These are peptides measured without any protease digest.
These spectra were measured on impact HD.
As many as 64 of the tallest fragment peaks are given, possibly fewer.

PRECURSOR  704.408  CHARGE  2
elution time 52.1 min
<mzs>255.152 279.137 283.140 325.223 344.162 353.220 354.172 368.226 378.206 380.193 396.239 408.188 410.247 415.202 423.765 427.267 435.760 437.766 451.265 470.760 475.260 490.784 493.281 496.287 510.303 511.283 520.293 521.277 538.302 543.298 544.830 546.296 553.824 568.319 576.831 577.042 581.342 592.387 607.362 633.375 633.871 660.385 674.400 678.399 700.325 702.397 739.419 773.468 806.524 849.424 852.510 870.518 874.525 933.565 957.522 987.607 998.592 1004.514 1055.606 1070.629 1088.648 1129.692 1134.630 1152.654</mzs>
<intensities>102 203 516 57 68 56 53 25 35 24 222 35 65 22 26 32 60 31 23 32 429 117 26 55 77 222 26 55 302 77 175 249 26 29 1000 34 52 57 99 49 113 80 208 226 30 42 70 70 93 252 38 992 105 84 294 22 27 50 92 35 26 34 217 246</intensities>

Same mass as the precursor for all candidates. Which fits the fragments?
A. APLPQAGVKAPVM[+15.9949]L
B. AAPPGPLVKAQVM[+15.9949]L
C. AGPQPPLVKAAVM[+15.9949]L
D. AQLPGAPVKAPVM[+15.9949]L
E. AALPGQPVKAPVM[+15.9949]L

The peptide is AALPGQPVKAPVM[+15.9949]L (E).

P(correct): 0.99
Annotation: y_2 (279.137) | internal PGQ (283.140) | a_4 (325.223) | internal PVM[+15.9949] (344.162) | b_4 (353.220) | y_3 (378.206) | internal PGQP (380.193) | b_5 (410.247) | internal APVM[+15.9949] (415.202) | y_8++ (435.760) | y_4 (475.260) | a_6 (510.303) | b_6-H2O (520.293) | b_6-NH3 (521.277) | b_6 (538.302) | y_11-CH4SO++ (544.830) | y_5 (546.296) | y_11-NH3++ (568.319) | y_11++ (576.831) | internal PVKAPV (592.387) | internal PGQPVK (607.362) | y_12++ (633.375) | y_13-NH3++ (660.385) | y_6 (674.400) | y_7 (773.468) | y_8-CH4SO (806.524) | y_8 (870.518) | b_10 (933.565) | y_9 (998.592) | y_10 (1055.606) | y_11-CH4SO (1088.648) | b_12 (1129.692) | y_11 (1152.654)